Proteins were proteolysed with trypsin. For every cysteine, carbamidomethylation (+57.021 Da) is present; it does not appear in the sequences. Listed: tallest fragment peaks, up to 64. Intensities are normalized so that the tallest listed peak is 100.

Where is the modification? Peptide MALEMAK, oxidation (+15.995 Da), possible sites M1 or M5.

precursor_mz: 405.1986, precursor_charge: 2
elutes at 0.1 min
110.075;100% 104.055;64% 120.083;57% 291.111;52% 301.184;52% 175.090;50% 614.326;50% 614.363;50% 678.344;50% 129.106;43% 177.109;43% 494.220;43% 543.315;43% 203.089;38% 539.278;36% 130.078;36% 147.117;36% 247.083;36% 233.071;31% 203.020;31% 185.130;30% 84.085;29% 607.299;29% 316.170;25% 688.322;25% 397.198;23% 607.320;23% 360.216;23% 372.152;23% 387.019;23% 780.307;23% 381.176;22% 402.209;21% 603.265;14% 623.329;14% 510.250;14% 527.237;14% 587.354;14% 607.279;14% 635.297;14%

The modification is located at M5, i.e. MALEM[+15.9949]AK. b2 at 203.089, y4 at 494.220 and y6 at 678.344 can be matched with the modification on M5, but not with it on M1.

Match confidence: 90%
Assignments: y4 = 494.220; y5 +L = 607.320; y6 +A = 678.344; b2 +MA = 203.089; b3 +L = 316.170; y5-CH4SO = 543.315; a2 = 175.090; immonium M = 104.055